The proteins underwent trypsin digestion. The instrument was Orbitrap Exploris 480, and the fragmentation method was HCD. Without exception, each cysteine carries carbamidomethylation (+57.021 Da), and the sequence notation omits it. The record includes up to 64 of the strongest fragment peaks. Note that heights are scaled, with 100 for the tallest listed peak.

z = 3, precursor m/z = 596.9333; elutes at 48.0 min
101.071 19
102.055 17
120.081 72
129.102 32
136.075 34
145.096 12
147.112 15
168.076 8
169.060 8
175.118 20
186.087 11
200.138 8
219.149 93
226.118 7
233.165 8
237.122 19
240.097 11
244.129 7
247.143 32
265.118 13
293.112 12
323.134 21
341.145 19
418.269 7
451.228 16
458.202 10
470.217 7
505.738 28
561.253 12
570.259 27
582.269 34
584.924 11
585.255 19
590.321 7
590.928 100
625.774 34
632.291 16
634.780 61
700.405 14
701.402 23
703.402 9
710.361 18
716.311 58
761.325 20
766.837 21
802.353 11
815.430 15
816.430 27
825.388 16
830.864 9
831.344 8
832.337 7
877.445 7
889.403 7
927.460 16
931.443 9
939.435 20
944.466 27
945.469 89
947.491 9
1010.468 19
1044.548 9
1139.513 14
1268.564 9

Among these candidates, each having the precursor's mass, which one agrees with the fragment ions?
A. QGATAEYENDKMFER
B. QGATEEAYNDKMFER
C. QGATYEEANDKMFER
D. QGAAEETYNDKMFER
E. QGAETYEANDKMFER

QGATYEEANDKMFER, candidate C. Looking at matched b and y ions, we get 13 for A, 13 for B, 19 for C, 12 for D and 16 for E.

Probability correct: 0.99
Fragment matches:
a1 101.07
E immonium 102.06
F immonium 120.08
Y immonium 136.08
b2-H2O 168.08
b2-NH3 169.06
y1 175.12
b2 186.09
y3++ 226.12
internal-TY-CO 237.12
b3-NH3 240.10
internal-DK 244.13
internal-TY 265.12
internal-YE 293.11
b4-NH3 341.15
y3 451.23
y7++ 470.22
y8++ 505.74
y9-H2O++ 561.25
y9++ 570.26
y4 582.27
prec-H2O+++ 590.93
y10-H2O++ 625.77
y10++ 634.78
y5 710.36
y11++ 716.31
y12++ 766.84
y13++ 802.35
y6 825.39
y14++ 830.86
b8-H2O 832.34
y7 939.44
y8 1010.47
y9 1139.51
y10 1268.56